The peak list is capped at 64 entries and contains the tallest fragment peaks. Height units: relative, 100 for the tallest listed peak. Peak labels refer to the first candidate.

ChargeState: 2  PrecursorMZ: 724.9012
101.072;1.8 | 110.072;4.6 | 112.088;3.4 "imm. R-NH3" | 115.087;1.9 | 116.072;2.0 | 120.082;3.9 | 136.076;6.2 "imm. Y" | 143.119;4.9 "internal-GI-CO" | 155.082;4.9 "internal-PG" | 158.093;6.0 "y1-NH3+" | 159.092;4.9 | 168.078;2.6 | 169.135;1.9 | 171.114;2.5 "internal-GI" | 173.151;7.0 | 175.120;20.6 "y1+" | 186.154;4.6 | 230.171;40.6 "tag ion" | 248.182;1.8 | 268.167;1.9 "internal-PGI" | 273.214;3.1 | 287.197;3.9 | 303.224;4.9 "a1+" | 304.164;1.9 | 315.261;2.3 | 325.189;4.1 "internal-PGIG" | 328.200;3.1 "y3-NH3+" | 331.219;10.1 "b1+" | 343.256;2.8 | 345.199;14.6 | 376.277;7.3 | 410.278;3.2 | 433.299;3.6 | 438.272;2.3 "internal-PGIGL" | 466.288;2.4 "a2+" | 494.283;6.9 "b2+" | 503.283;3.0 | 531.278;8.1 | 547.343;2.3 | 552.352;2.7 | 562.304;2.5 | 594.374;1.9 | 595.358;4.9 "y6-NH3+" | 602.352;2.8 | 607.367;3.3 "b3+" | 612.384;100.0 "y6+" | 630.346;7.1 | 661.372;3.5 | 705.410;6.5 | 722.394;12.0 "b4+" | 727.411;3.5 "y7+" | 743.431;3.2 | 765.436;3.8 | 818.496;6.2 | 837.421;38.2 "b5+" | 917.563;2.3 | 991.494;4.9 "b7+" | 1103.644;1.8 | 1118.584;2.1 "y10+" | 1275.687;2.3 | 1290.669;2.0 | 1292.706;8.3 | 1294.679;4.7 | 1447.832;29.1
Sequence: (tmt)-TYLDDPGIGLR, probability 0.99
Formula: C62[13C]4H106N15[15N]O20
Theoretical neutral mass: 1447.7874 Da
Share of listed intensity explained: 62%
Backbone bonds with an ion: 7 of 10
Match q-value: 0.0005
Source protein: Copper resistance protein A, multi-copper oxidase (copA, Q0JZ57)
Protein positions: 464-474
Species: Cupriavidus necator
Observed mass: 1447.788 Da

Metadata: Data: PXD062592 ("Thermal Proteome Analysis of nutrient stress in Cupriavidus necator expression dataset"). The sample derives from Cupriavidus necator H16. Sample details: strain: H16; material: cells. The enzyme used for digestion was trypsin. Run on Q Exactive. Fragment m/z values are singly charged equivalents where a charge could be assigned, and as recorded otherwise.